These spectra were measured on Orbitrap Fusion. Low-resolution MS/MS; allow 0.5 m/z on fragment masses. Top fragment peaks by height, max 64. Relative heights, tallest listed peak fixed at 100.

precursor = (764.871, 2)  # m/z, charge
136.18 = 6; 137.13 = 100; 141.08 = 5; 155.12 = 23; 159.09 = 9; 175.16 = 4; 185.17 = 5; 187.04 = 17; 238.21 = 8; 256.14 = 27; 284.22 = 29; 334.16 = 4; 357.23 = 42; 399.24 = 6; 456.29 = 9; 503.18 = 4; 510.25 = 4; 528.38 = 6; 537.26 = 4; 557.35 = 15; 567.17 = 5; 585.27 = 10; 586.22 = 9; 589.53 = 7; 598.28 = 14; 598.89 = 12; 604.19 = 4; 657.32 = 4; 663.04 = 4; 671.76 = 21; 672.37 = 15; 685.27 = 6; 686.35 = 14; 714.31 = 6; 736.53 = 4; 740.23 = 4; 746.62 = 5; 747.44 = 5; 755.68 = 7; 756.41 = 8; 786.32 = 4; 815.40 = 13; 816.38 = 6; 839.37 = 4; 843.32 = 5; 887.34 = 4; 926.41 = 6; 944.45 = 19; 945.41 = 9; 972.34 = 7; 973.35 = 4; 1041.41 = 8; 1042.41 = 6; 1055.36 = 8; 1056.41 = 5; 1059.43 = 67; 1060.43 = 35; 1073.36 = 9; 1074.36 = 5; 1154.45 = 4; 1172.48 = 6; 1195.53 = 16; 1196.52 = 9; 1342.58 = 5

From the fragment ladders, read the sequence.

Precursor m/z = 764.871, charge = 2+, neutral mass = 1527.727 Da.

In the y series, reading runs from the C-terminus and begins at water plus a proton (19.018):
y(n) 155.12: +136.10 = an unresolved gap
y(n) 256.14: +101.02 = T
y(n) 357.23: +101.09 = T
y(n) 456.29: +99.06 = V
y(n) 557.35: +101.06 = T
y(n) 686.35: +129.00 = E
y(n) 815.40: +129.05 = E
y(n) 944.45: +129.05 = E
y(n) 1059.43: +114.98 = D
y(n) 1195.53: +136.10 = an unresolved gap
y(n) 1342.58: +147.05 = F
From: last y ion; to: whole peptide (MH+); difference: 186.15 = perhaps W, or A + D, or E + G, or S + V (order unknown)

Take a proton (1.007) as the start and read the b series from the N-terminus:
b(n) 187.04: +186.03 = perhaps W, or A + D, or E + G, or S + V (order unknown)
b(n) 334.16: +147.12 = F
b(n) 585.27: +251.11 = perhaps H + N (order unknown)
b(n) 714.31: +129.04 = E
b(n) 843.32: +129.01 = E
b(n) 972.34: +129.02 = E
b(n) 1073.36: +101.02 = T
b(n) 1172.48: +99.12 = V
Remaining mass between the last b ion and MH+ - H2O: 338.24 = an unresolved gap

What the steps support is {186.03}F{136.10}DEEETVTT{136.10}; they leave the rest open.

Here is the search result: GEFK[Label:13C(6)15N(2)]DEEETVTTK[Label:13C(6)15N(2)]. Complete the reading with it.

- GE: calculated 186.064, observed 186.03
- K[Label:13C(6)15N(2)]: calculated 136.109, observed 136.10
- K[Label:13C(6)15N(2)]: calculated 136.109, observed 136.10
Total: 1527.728 Da calculated, 1527.727 Da from the precursor.

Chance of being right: 99%
Matched peaks: y1-H2O (137.13), y1 (155.12), a2 (159.09), b2 (187.04), y2-H2O (238.21), y2 (256.14), b3 (334.16), y3 (357.23), y7-H2O++ (399.24), y4 (456.29), y5 (557.35), b5-H2O (567.17), b5 (585.27), y10++ (598.28), y11++ (671.76), y6 (686.35), b6 (714.31), y12++ (736.53), y7 (815.40), y7 isotope (816.38), b7 (843.32), y8-H2O (926.41), y8 (944.45), y8 isotope (945.41), b8 (972.34), b8 isotope (973.35), y9-H2O (1041.41), b9-H2O (1055.36), y9 (1059.43), y9 isotope (1060.43), b9 (1073.36), b9 isotope (1074.36), b10-H2O (1154.45), b10 (1172.48), y10 (1195.53), y10 isotope (1196.52), y11 (1342.58)